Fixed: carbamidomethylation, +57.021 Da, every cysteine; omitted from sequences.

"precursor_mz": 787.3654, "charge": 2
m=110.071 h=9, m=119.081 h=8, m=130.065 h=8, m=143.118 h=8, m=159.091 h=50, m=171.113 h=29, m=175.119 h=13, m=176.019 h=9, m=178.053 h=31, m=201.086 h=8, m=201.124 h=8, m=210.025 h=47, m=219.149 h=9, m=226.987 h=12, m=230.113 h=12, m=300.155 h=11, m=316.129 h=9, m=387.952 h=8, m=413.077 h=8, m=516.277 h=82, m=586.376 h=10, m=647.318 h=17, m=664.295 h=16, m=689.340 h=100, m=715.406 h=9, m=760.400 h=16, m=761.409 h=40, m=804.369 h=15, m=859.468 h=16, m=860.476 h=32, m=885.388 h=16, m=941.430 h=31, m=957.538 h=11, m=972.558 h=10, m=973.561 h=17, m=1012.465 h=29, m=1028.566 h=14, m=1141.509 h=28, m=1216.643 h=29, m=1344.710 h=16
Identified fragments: 175.119 -> y_1 +R; 689.340 -> y_6; 804.369 -> y_7 +D; 941.430 -> y_8 +H; 1012.465 -> y_9 +A; 1141.509 -> y_10 +E; 664.295 -> y_11 2+ +W; 885.388 -> b_7; 219.149 -> a_2; 110.071 -> immonium H; 159.091 -> immonium W
ID: VFWEAHDPTQGMR (0.99)
Mass error: +1.2 ppm; Explained intensity: 37%; Source protein: Peptide methionine sulfoxide reductase MsrA (msrA, Q9HUF1); Location: 120-132; Precursor neutral mass: 1572.716 Da

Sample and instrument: Taxonomy: Pseudomonas aeruginosa PAO1. Conditions of this sample: strain: PAO1; material: cell lysate; medium: iron-starvation medium. The proteins underwent trypsin digestion. Spectra from Q Exactive.